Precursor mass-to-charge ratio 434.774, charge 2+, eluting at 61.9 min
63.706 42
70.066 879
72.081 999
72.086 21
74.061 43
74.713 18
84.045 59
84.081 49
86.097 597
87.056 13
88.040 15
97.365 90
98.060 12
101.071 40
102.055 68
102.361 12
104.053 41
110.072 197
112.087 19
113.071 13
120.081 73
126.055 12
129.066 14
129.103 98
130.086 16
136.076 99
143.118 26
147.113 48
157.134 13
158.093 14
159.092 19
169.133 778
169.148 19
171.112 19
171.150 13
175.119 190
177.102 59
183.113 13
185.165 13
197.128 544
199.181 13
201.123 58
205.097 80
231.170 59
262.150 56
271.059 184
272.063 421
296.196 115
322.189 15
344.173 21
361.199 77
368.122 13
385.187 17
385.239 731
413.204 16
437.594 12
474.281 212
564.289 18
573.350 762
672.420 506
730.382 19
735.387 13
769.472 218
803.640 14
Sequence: VPVVLWR [very high]
PTMs: none; Elemental formula: C43H69N11O8; Share of listed intensity explained: 75%; Bond coverage: 6 of 6; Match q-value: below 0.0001; From protein: Cell division protein FtsQ (ftsQ, A1BAK9); Protein positions: 173-179; Protein's organism: Paracoccus denitrificans; Order taken from the database: none
Fragment annotation:
63.706 42 unknown
70.066 879 immonium P
72.081 999 immonium V
72.086 21 unknown
74.061 43 unknown
74.713 18 unknown
84.045 59 unknown
84.081 49 unknown
86.097 597 immonium L/I
87.056 13 unknown
88.040 15 unknown
97.365 90 unknown
98.060 12 unknown
101.071 40 unknown
102.055 68 unknown
102.361 12 unknown
104.053 41 unknown
110.072 197 unknown
112.087 19 immonium R-NH3
113.071 13 unknown
120.081 73 unknown
126.055 12 unknown
129.066 14 unknown
129.103 98 unknown
130.086 16 unknown
136.076 99 unknown
143.118 26 unknown
147.113 48 unknown
157.134 13 unknown
158.093 14 y1-NH3
159.092 19 immonium W
169.133 778 a2
169.148 19 unknown
171.112 19 unknown
171.150 13 unknown
175.119 190 y1
177.102 59 unknown
183.113 13 unknown
185.165 13 unknown
197.128 544 b2
199.181 13 unknown
201.123 58 unknown
205.097 80 unknown
231.170 59 unknown
262.150 56 unknown
271.059 184 unknown
272.063 421 unknown
296.196 115 b3
322.189 15 unknown
344.173 21 y2-NH3
361.199 77 y2
368.122 13 unknown
385.187 17 unknown
385.239 731 y6^2
413.204 16 unknown
437.594 12 unknown
474.281 212 y3
564.289 18 unknown
573.350 762 y4
672.420 506 y5
730.382 19 unknown
735.387 13 unknown
769.472 218 y6
803.640 14 unknown

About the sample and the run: The sample comes from Paracoccus denitrificans SD1. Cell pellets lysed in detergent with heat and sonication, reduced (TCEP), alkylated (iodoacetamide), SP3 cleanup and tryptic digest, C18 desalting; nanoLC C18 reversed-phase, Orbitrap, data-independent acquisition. Recorded for this sample: material: cells. Digestion of the proteins employed trypsin. How were the spectra acquired? On Orbitrap Exploris 480, using HCD.